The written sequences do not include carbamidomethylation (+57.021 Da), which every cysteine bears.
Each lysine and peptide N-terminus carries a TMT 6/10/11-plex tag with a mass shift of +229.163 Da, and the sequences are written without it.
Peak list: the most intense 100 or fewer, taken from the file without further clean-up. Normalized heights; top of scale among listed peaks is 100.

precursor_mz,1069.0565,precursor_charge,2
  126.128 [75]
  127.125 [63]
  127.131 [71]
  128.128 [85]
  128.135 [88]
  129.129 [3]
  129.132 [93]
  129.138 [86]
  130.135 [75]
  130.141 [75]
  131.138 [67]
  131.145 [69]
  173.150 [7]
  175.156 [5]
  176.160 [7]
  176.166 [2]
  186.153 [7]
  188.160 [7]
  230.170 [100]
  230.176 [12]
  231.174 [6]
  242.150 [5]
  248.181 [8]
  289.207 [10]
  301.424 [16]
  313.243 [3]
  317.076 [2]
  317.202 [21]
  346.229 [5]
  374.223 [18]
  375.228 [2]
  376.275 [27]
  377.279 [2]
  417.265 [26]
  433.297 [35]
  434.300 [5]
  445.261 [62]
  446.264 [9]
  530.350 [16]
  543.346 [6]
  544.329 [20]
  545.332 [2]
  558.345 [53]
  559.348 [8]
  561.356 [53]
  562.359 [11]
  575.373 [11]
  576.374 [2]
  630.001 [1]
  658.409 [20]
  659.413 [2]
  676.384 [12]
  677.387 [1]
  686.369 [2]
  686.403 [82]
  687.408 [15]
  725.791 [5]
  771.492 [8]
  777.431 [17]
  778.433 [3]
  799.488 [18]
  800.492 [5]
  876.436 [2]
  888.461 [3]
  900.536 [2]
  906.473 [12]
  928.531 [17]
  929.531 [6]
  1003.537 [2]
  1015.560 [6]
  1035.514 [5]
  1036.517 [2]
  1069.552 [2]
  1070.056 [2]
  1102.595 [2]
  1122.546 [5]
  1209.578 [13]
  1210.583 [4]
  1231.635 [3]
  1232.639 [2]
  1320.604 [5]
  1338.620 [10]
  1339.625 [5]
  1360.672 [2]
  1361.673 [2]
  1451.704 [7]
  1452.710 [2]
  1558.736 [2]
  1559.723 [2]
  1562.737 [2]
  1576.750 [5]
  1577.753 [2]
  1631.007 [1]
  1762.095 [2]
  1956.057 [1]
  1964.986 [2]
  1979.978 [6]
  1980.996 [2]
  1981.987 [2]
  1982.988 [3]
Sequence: SGALQIESSEETDQGK
P(correct): 0.99
Close rivals: nothing close
Modified residues: only the fixed ones | Chemical formula: C83[13C]8H151N21[15N]2O35 | Calculated monoisotopic mass: 2136.0952 Da | Explained intensity: 93% | Cleavages seen: 15 of 15 | Organism: Mus musculus | Order taken from the database: none
Peaks accounted for:
mz,ion
230.170,cleaved tag
129.132,tag reporter
128.135,tag reporter
129.138,tag reporter
128.128,tag reporter
686.403,b5
126.128,tag reporter
130.135,tag reporter
130.141,tag reporter
127.131,tag reporter
131.145,tag reporter
131.138,tag reporter
127.125,tag reporter
445.261,b3
561.356,y3
558.345,b4
433.297,y2
376.275,y1
417.265,a3
317.202,b1
658.409,a5
544.329,y3-NH3
799.488,b6
374.223,b2
928.531,b7
777.431,y5
530.350,a4
687.408,b5 M+1
1209.578,y9
906.473,y6
676.384,y4
562.359,y3 M+1
289.207,a1
1338.620,y10
446.264,b3 M+1
771.492,a6
559.348,b4 M+1
1451.704,y11
929.531,b7 M+1
1015.560,b8
543.346,y3-H2O
231.174,cleaved tag M+1
1035.514,y7
1339.625,y10 M+1
1122.546,y8
434.300,y2 M+1
346.229,a2
242.150,internal LQ
1576.750,b13
800.492,b6 M+1
1320.604,y10-H2O
1210.583,y9 M+1
1231.635,b10
778.433,y5 M+1
129.129,tag reporter
888.461,y6-H2O
1452.710,y11 M+1
545.332,y3-NH3 M+1
1102.595,b9
1036.517,y7 M+1
377.279,y1 M+1
1558.736,b13-H2O
1562.737,y12-NH3
1232.639,b10 M+1
1360.672,b11
659.413,a5 M+1
1361.673,b11 M+1
1577.753,b13 M+1
900.536,a7
375.228,b2 M+1
677.387,y4 M+1

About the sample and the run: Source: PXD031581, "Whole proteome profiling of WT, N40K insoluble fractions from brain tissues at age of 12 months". Origin (species): Mus musculus. Sample details: run type: fraction series; material: hippocampus; time: 12 months of age; extract: RIPA-insoluble fraction (8 M urea, 2% SDS); tmt mix: wild type and N40K transgenic; fraction: 28. Cleaved with trypsin. Fragmentation: HCD; instrument: Q Exactive HF.